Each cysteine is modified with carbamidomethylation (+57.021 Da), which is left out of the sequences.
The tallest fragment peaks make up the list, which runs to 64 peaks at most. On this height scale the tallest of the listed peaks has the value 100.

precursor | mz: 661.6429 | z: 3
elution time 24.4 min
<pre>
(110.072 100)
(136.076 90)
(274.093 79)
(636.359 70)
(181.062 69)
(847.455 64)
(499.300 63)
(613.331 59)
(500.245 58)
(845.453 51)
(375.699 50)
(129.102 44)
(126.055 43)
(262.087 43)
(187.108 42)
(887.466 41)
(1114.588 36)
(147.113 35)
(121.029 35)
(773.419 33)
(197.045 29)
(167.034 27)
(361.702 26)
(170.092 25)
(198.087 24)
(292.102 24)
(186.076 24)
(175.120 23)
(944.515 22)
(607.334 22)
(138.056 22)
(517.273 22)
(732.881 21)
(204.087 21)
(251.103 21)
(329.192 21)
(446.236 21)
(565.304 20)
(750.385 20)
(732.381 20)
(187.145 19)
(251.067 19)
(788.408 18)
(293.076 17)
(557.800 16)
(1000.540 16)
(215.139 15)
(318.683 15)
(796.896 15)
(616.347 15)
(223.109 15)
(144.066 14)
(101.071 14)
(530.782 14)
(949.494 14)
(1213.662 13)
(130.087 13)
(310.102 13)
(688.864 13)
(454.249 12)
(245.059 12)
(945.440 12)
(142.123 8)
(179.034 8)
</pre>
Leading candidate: NM(ox)EESYVNLNHHGLGPR
Match confidence: 0.99
PTMs: oxidation on M2
Formula: C83H127N27O28S
Calculated mass: 1981.9065 Da
Intensity explained: 37%
Protein's organism: Homo sapiens
What each peak is: immonium H = 110.072; immonium Y = 136.076; y1 = 175.120; b2-CH4SO = 198.087; b2-NH3 = 245.059; b2 = 262.087; y6^2 = 318.683; y3 = 329.192; y5 = 499.300; y10^2 = 557.800; y11^2 = 607.334; y6 = 636.359; y12^2 = 688.864; y13^2 = 732.381; y13^2 13C = 732.881; y7 = 773.419; y14^2 = 796.896; y8 = 887.466; y9 = 1000.540; y10 = 1114.588; y11 = 1213.662

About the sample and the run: This one is from Homo sapiens. Recorded for this sample: material: ejaculated spermatozoa. Enzymatic digestion was performed using trypsin. Method used for fragmentation: HCD.